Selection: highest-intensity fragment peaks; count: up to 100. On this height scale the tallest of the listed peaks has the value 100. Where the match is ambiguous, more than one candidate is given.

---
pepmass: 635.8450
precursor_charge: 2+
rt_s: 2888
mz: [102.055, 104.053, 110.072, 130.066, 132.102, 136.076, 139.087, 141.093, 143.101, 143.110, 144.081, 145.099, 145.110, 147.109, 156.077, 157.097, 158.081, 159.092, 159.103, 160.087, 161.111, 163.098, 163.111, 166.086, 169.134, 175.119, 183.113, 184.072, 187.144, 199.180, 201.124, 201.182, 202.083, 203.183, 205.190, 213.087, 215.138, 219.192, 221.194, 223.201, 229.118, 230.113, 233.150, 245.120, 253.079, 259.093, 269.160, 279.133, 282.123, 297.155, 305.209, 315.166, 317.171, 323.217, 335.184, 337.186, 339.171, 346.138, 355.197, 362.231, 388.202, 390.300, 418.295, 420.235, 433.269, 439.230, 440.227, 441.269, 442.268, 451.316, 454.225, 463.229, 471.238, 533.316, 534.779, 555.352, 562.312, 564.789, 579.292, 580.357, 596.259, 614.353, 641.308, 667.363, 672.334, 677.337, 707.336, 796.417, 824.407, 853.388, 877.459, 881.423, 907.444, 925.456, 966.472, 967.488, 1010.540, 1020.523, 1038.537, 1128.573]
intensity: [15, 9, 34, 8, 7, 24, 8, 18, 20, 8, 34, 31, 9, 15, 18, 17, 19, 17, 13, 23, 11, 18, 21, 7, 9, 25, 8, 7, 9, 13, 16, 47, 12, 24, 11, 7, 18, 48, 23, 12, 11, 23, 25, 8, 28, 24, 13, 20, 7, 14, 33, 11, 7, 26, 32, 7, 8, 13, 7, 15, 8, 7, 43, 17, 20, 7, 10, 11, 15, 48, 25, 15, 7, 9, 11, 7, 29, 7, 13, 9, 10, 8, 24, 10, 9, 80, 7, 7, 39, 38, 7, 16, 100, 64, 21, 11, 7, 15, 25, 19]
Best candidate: [iTRAQ8plex]-GAEDFTLIT
Chance of being right: 99%
Runners-up: nothing close
Mods: an iTRAQ 8-plex tag on the N-terminus
Mass error: -0.4 ppm
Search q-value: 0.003
Organism: Penaeus vannamei
Interpreted peaks:
ion	m/z
y2	233.15
b1	362.23
b2	433.27
b3	562.31
b4	677.34
b5	824.41
b6	925.46
b7	1038.54
y1-H2O	102.06
y2-H2O	215.14
b6-H2O	907.44
b7-H2O	1020.52
a5	796.42
a7	1010.54

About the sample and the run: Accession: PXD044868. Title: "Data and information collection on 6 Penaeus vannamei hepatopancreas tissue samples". The sample material stems from Penaeus vannamei. For digestion, trypsin was used. Instrument: Q Exactive HF.